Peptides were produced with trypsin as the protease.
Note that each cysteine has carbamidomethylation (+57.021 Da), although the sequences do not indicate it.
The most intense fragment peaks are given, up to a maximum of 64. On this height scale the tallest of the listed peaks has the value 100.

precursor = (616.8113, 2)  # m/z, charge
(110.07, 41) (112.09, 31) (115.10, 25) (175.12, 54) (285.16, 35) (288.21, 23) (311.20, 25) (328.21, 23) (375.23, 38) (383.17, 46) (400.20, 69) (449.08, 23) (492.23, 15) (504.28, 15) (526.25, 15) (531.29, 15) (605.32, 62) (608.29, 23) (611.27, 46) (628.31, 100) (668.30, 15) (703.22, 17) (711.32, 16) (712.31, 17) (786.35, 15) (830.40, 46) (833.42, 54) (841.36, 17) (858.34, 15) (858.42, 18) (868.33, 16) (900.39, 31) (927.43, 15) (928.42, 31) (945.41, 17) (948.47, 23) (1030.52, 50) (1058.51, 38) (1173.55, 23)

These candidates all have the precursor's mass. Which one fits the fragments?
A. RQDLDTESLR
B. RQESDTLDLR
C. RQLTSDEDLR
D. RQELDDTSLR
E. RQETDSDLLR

A fits best. Counting the matched b and y ions gives 10 for A, 5 for B, 5 for C, 5 for D and 4 for E.

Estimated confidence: secure
Peak labels: 175.12 y1; 375.23 y3; 383.17 b3-NH3; 400.20 b3; 504.28 y4; 605.32 y5; 608.29 parent-NH3^2+; 611.27 b5-NH3; 628.31 b5; 833.42 y7; 841.36 b7-NH3; 927.43 b8-H2O; 945.41 b8; 948.47 y8; 1030.52 a9; 1058.51 b9